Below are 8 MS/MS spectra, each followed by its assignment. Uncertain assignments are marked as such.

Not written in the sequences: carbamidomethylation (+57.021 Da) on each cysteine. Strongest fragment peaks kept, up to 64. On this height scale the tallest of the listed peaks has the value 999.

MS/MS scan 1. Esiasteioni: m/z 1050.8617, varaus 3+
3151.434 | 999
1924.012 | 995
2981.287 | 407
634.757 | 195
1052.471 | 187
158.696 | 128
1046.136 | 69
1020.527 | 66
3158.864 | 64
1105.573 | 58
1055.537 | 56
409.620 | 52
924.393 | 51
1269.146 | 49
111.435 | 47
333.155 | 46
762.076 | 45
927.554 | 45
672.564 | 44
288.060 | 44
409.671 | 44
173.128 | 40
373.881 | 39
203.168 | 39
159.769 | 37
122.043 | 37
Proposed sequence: (-17.03)-QATSTSGPASAVADPPSTEKEIDPTSIPTAIK - 0.60
Fragment annotation:
ion	m/z
b11-H2O	924.393
y9	927.554
y20^2	1055.537
y18	1924.012

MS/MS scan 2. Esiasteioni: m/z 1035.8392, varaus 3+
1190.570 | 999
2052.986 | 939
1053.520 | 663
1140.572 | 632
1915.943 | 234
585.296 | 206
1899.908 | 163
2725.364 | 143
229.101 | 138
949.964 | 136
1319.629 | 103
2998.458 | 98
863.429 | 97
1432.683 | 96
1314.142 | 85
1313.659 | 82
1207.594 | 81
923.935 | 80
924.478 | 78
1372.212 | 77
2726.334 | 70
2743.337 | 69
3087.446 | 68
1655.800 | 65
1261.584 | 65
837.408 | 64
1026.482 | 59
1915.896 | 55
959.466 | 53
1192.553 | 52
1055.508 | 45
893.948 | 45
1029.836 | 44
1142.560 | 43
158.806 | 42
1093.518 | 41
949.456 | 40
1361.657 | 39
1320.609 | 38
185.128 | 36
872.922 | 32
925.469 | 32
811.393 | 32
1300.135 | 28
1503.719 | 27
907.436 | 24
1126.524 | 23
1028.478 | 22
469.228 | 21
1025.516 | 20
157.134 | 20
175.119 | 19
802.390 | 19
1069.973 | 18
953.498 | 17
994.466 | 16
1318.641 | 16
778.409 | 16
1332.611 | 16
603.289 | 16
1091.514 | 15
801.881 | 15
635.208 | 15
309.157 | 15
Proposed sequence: GRELEPELEPGPGPGSALEPGEEFEIVDR - 0.99
Fragment annotation:
ion	m/z
int. AL-CO	157.134
y1	175.119
int. AL	185.128
int. PGPG	309.157
int. ELEP	469.228
b5	585.296
y6	778.409
b16^2	801.881
b16^2+i	802.390
b7	811.393
b17^2	837.408
y16^2	872.922
b18^2	893.948
y7	907.436
b8	924.478
b19-H2O^2	949.456
y18^2	949.964
precursor-H2O^3	1029.836
b9	1053.520
y21^2	1091.514
y9	1093.518
y10	1190.570
b11	1207.594
y11	1319.629
b13	1361.657
y12	1432.683
y13	1503.719
b17-H2O	1655.800
b19	1915.943
y20	2052.986

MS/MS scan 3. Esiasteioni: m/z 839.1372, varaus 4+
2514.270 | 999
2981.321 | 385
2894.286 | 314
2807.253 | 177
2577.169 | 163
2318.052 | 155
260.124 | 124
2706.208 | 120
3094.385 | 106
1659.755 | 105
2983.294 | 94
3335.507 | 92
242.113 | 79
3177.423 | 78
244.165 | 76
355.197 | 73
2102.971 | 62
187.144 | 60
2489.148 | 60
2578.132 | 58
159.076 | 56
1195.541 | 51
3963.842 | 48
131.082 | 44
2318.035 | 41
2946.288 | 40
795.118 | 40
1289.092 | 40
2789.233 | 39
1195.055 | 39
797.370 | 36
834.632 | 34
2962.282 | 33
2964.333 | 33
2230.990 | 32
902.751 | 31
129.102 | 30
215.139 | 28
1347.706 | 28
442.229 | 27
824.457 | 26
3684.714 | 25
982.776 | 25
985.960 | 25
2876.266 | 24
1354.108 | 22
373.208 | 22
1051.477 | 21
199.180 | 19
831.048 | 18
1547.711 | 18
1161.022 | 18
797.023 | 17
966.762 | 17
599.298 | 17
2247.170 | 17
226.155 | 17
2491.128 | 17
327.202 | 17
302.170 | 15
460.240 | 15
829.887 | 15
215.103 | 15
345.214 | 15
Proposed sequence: SATLSSTESTASEMQEEMKGSVEEPKPEEPK - 0.99
Fragment annotation:
ion	m/z
y1-H2O	129.102
a2	131.082
b2	159.076
int. TL-CO	187.144
int. TL	215.139
y2-H2O	226.155
b3-H2O	242.113
y2	244.165
b3	260.124
int. TLS	302.170
a4	345.214
b4-H2O	355.197
b4	373.208
b5-H2O	442.229
b5	460.240
y5	599.298
y21^3	797.023
y7	824.457
precursor-H2O^4	834.632
y24^3	902.751
y17^2	985.960
y18^2	1051.477
y21^2	1195.055
y23^2	1289.092
y28^2	1547.711
y19	2230.990
y20	2318.052
y23	2577.169
y24	2706.208
y25-H2O	2789.233
y25	2807.253
y26-H2O	2876.266
y26	2894.286
b28-NH3	2964.333
b28	2981.321
y28	3094.385
y29-H2O	3177.423

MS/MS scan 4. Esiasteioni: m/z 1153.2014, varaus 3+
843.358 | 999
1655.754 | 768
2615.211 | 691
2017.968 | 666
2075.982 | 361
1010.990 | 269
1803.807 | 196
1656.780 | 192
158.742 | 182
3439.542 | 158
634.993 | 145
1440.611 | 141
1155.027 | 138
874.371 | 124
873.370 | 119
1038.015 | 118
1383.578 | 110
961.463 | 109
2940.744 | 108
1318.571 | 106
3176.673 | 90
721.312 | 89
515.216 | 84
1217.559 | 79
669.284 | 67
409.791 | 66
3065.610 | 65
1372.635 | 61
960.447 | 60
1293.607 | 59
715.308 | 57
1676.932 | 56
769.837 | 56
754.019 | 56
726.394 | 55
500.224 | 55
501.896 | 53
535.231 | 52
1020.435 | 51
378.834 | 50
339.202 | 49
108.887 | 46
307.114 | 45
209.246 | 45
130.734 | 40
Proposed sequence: DGRGEAEQPGGSGGQGPPPAPQLTETLGFYESDR - 0.60
Fragment annotation:
ion	m/z
int. PQL	339.202
b5	515.216
y5	669.284
b7	715.308
b8	843.358
y7	873.370
y7+i	874.371
y19^2	1038.015
b15	1383.578
b16	1440.611
y18	2017.968
y26	2615.211

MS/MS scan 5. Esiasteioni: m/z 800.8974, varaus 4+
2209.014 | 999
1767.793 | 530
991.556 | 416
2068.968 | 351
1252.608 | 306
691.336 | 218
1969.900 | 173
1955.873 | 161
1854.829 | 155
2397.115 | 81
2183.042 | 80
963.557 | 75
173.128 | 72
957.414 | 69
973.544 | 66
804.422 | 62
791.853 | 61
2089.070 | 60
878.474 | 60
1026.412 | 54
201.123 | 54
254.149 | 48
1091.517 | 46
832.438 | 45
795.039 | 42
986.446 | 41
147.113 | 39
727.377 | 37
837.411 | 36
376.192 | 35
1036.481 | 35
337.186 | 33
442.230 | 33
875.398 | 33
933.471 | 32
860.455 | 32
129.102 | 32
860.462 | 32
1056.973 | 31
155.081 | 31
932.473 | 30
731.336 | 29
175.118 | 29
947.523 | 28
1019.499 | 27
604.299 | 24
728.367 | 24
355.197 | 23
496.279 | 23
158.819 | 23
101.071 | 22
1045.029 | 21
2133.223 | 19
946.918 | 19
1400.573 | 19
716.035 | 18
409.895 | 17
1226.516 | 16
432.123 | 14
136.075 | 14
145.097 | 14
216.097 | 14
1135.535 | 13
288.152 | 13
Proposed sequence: KHETQSLALDACSRDEGAVISQISDISNR - 0.90
Fragment annotation:
ion	m/z
Imm-Q	101.071
y1	175.118
y3	376.192
y5	604.299
y6	691.336
y7	804.422
b23^3	837.411
y8	932.473
y8+i	933.471
y9	1019.499
b20^2	1091.517
b18	1969.900
b19	2068.968
b22	2397.115

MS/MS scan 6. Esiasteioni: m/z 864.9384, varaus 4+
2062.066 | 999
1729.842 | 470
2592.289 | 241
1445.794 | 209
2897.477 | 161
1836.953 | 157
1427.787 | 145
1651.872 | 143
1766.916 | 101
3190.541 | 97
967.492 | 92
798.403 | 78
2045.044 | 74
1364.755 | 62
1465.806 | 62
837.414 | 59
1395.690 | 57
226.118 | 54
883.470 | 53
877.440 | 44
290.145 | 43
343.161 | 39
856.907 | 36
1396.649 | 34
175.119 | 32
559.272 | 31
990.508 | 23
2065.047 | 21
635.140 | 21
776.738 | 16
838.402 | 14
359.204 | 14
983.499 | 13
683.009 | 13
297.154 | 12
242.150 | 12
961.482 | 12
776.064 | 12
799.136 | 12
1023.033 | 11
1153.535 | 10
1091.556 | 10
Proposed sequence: TASTPTPPQTGGGLEPQANGETPQVAVIVRPDDR - 0.90
Fragment annotation:
ion	m/z
y1	175.119
int. PQ	226.118
y2	290.145
int. PQA	297.154
b4-H2O	343.161
b6	559.272
y16^2	883.470
y19-NH3^2	1023.033
b13	1153.535
y12	1364.755
b15	1395.690
y13	1465.806
y15	1651.872
y17	1836.953
y19-NH3	2045.044
y19	2062.066

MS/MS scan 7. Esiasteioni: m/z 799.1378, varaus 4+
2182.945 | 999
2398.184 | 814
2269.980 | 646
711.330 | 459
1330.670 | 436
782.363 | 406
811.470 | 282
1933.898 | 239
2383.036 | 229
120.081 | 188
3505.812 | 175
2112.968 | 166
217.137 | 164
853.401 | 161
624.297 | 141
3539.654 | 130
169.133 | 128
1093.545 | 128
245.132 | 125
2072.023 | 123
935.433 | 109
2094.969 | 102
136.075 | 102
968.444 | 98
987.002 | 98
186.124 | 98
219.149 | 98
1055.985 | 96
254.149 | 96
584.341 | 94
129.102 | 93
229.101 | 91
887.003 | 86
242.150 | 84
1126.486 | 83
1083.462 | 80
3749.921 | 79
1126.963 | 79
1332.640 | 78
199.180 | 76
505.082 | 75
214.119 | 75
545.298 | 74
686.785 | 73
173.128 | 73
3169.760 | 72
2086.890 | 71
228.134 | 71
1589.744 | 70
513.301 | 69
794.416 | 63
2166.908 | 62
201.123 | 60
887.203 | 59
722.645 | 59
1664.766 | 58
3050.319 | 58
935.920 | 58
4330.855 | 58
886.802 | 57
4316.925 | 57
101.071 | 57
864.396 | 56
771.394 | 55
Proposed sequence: GTLQLAGAVISPSDEDSHTFTVNAASGEQYK - 0.90
Fragment annotation:
ion	m/z
Imm-Q	101.071
Imm-F	120.081
y1-H2O	129.102
Imm-Y	136.075
int. IS-CO	173.128
int. VN-CO	186.124
int. IS	201.123
int. VN	214.119
int. GAV	228.134
int. LQ	242.150
b3-H2O	254.149
b5	513.301
b6	584.341
y5	624.297
y6	711.330
y7	782.363
b9	811.470
y8	853.401
y20-NH3^2	1083.462
y21-H2O^2	1126.486
y20	2182.945
y21	2269.980

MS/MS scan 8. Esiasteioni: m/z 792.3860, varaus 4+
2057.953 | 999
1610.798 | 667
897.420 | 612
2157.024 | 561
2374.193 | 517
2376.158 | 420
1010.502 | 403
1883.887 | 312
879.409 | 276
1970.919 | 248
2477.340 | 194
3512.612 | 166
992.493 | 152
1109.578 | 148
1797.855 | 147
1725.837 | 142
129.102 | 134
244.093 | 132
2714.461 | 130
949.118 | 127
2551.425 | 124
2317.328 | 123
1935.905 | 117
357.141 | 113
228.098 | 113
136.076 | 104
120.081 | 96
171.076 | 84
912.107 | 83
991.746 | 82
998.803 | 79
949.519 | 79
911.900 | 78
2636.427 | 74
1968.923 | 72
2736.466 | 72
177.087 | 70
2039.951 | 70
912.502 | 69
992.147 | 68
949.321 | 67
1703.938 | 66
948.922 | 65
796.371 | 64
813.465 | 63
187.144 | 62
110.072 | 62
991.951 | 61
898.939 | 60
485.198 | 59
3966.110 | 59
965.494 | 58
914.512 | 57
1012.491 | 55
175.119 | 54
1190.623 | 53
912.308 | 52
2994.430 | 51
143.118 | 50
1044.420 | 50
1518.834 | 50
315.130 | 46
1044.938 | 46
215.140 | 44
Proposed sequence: RFSFSGNTLVSSSADPEGHFETPIWIER - 0.90
Fragment annotation:
ion	m/z
Imm-H	110.072
Imm-F	120.081
y1	175.119
int. TL-CO	187.144
int. TL	215.140
b7	796.371
y6	813.465
b8-H2O	879.409
b8	897.420
y15^2	898.939
b18-NH3^2	911.900
y7	914.512
b9-H2O	992.493
b9	1010.502
b10	1109.578
y9	1190.623
y13	1610.798
y14	1725.837
y16	1883.887
y17	1970.919
y18-H2O	2039.951
y18	2057.953
y19	2157.024

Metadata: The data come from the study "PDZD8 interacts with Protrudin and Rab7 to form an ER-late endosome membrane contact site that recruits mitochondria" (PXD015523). In terms of species, the sample is from Homo sapiens. The study identifies interaction partners of the ER protein PDZD8 and of Protrudin (ZFYVE27) to characterise an ER–late endosome membrane contact site. Endogenous proteins were immunoprecipitated from crosslinked HCT116 cells with anti-PDZD8 or anti-Protrudin antibodies, or without antibody as control, in three biological replicates each, and analysed by label-free mass spectrometry. DSP-crosslinked HCT116 lysates; antibody pull-down on protein G magnetic beads, on-column trypsin digestion, C18 StageTips; 50 cm PepMap column, 140 min gradient, Q Exactive Plus, data-dependent top-10 HCD; MaxQuant/Andromeda peak lists. Proteolytic enzyme: trypsin. Measured on Q Exactive Plus. Where isotope peaks gave a fragment's charge, it was converted to its singly charged m/z.